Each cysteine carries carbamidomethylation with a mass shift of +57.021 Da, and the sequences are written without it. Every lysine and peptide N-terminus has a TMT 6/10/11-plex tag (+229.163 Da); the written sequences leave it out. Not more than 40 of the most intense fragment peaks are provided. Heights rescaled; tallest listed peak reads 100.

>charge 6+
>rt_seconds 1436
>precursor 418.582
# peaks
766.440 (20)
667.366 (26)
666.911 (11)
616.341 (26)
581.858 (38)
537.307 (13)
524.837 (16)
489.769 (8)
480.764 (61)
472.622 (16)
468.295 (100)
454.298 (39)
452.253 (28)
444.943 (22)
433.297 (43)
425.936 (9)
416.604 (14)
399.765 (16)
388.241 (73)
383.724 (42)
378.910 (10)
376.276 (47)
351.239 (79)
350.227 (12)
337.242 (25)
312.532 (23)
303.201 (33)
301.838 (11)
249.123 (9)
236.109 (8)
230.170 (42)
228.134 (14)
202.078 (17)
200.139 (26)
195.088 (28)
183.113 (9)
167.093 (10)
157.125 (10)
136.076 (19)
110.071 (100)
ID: NKPHLNIGTIGHVD(-h2o)HGK - probable, 90%
Modifications: dehydration on D14 | Elemental formula: C104[13C]12H187N30[15N]3O28 | Calculated mass: 2505.4537 Da | Intensity explained: 81% | Cleavages seen: 14 of 16 | Neutral mass: 2505.448 Da
Assigned peaks:
376.28	y(1)
433.30	y(2)
667.37	y(4)
766.44	y(5)
383.72	y(5)++
452.25	y(6)++
301.84	y(6)+++
480.76	y(7)++
537.31	y(8)++
616.34	y(10)++
351.24	b(2)++
399.77	b(3)++
468.30	b(4)++
312.53	b(4)+++
524.84	b(5)++
350.23	b(5)+++
581.86	b(6)++
388.24	b(6)+++
425.94	b(7)+++
666.91	b(8)++
444.94	b(8)+++
167.09	internal GH-CO
195.09	internal GH
200.14	internal LN-CO
228.13	internal LN
110.07	imm(H)
230.17	whole tag

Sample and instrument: Sample organism: Chryseobacterium sp. P567. Protein cleavage by trypsin. MS instrument: Orbitrap Exploris 480 | fragmentation: HCD.